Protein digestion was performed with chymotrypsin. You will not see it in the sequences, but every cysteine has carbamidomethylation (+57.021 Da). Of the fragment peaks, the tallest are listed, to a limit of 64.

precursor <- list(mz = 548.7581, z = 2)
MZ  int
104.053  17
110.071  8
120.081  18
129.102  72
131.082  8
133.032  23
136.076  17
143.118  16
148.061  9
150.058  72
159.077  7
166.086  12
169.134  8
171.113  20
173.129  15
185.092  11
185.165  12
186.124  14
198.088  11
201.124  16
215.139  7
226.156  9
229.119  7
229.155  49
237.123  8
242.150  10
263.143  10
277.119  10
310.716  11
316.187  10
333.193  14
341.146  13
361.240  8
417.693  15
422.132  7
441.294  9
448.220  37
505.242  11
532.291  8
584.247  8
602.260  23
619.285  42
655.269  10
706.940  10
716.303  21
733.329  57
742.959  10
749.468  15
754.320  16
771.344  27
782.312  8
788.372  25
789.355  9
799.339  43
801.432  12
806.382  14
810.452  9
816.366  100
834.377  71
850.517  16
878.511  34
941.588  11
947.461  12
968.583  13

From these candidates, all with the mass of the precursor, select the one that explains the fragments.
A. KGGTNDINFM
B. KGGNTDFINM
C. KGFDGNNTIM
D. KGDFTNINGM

C, KGFDGNNTIM. Matched b and y ions: 3 for A, 3 for B, 11 for C and 4 for D.

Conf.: very high, 99%
Peak assignments:
imm. M	104.053
imm. F	120.081
y1	150.058
b2	186.124
int TI	215.139
y2	263.143
b3	333.193
b8^2+	417.693
b4	448.220
b5	505.242
b6-NH3	602.260
b6	619.285
b7-NH3	716.303
b7	733.329
a8	806.382
b8-H2O	816.366
b8	834.377
b9	947.461